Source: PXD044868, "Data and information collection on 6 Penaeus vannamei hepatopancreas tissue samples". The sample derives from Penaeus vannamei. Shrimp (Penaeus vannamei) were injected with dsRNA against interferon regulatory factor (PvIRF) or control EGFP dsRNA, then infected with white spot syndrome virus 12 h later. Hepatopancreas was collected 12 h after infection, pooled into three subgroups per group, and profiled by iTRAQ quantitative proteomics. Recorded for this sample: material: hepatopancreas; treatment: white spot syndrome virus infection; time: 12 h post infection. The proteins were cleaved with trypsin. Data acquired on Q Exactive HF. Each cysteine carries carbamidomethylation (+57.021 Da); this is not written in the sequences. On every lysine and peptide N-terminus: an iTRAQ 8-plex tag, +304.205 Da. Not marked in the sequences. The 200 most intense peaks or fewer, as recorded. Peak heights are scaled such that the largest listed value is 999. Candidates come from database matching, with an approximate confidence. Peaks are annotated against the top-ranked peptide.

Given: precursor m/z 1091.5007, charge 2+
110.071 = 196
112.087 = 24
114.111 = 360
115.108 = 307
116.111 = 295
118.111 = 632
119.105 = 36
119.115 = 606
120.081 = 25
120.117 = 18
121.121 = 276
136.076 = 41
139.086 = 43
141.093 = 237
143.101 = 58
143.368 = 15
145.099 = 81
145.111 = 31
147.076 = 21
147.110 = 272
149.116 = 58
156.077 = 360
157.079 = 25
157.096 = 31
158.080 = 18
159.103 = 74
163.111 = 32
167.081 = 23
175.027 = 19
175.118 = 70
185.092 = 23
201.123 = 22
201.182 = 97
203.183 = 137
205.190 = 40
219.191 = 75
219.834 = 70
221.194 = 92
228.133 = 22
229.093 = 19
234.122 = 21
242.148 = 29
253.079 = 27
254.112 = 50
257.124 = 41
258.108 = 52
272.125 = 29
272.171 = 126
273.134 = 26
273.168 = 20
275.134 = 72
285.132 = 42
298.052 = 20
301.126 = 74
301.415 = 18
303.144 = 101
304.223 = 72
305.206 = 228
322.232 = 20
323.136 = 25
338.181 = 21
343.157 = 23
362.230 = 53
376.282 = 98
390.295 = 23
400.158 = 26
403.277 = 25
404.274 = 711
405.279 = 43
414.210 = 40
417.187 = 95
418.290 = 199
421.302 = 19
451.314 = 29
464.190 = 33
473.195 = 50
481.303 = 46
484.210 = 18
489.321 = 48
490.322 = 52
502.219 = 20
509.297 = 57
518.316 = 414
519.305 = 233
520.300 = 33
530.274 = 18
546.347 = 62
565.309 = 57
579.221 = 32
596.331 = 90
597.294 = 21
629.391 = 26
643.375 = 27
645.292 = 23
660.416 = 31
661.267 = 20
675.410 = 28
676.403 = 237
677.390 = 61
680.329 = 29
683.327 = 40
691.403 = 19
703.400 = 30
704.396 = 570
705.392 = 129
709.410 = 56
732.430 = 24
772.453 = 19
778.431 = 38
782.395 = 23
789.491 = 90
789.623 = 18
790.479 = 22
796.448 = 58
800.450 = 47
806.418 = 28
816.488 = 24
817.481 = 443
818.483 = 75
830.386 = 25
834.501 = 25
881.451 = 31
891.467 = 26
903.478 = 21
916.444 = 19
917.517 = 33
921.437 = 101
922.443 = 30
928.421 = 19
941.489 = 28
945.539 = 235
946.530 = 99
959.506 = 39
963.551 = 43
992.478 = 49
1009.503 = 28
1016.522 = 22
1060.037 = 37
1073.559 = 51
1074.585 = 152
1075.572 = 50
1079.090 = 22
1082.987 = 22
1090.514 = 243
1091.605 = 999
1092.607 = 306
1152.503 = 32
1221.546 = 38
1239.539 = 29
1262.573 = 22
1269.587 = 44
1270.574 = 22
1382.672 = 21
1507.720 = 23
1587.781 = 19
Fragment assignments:
156.077 y1+ +H
303.144 y2+ +F
417.187 y3+ +N
530.274 y4+ +I
645.292 y5+ +D
830.386 y7+ +GQ
404.274 b1+ +V
519.305 b2+ +D
806.418 b5+ +GET
921.437 b6+ +D
992.478 b7+ +A
1152.503 b8+ +C
1239.539 b9+ +S
285.132 y2-H2O+
400.158 y3-NH3+
1221.546 b9-H2O+
376.282 a1+
1082.987 p-NH3++
343.157 internal-DIN
110.071 H immonium
114.111 reporter
115.108 reporter
116.111 reporter
118.111 reporter
119.105 reporter
119.115 reporter
120.117 reporter
121.121 reporter
157.079 y1+ M+1
405.279 b1+ M+1
922.443 b6+ M+1
Leading candidate: VDGETDACSLGQDINFH, probability 99%
PTMs: only the fixed ones | Elemental formula: C84[13C]7H140N25[15N]O34S | Precursor error: -3.8 ppm | Bond coverage: 13 of 16 | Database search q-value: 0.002 | Protein match: Putative nodal modulator 1 (C7M84_018003, A0A423SIM0) | Position in protein: 99-115 | Taxon: Penaeus vannamei | Precursor neutral mass: 2180.987 Da | Peptide ends: one end was not made by the enzyme | Order not fixed by the main ion series: G3-T5, G11-Q12